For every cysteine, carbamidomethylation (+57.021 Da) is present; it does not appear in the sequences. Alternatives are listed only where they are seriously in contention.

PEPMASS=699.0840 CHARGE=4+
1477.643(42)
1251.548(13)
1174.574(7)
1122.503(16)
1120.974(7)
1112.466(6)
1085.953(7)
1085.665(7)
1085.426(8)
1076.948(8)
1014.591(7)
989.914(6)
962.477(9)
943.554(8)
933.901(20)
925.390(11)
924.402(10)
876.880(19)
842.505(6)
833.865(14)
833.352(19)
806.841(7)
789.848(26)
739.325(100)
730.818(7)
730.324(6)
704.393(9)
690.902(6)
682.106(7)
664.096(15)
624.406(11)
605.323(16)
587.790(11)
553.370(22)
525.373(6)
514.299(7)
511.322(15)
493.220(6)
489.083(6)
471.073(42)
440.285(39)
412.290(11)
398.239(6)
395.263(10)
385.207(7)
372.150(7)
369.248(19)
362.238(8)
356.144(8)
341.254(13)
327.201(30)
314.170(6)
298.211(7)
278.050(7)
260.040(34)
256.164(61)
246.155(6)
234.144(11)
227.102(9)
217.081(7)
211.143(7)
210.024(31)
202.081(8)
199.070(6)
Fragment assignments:
ion	m/z
y2+ +SK	234.144
y3+ +K	362.238
y5+ +NE	605.323
y6+ +V	704.393
y8+ +EE	962.477
y9+ +C	1122.503
y10+ +E	1251.548
y12+ +PE	1477.643
y12++	739.325
y12+++	493.220
y13++ +T	789.848
y15++ +SS	876.880
y16++ +N	933.901
y20++	1120.974
b3+ +LAA	256.164
b4+ +L	369.248
b5+ +A	440.285
b6+ +L	553.370
b7+ +A	624.406
y12-H2O++	730.324
y12-NH3++	730.818
y16-NH3++	925.390
y17-NH3++	989.914
y19-NH3++	1076.948
y20-NH3++	1112.466
a4+	341.254
a5+	412.290
a6+	525.373
SE-H2O internal	199.070
NS internal	202.081
SE internal	217.081
PE internal	227.102
LAL internal	298.211
AALA internal	327.201
PEE internal	356.144
Top hit: LAALALASSENSSTPEECEEVNEKSK
Certainty: confident
Intensity explained: 65%; Bond coverage: 16 of 25; From protein: Nucleolar protein 56 (Nop56, Q9D6Z1); Position in protein: 454-479; Protein's organism: Mus musculus; Measured neutral mass: 2792.307 Da; Residues the ladder does not order: L1-A3, S8-E10, P15-E16, N22-E23, S25-K26

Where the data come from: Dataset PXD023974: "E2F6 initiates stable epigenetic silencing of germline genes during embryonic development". organism=Mus musculus. Sample details: strain: E14TG2a embryonic stem cells; material: nuclear extract; genotype: 3xHA-E2F6 expressing; treatment: anti-HA immunoprecipitation. Measured on Q Exactive Plus.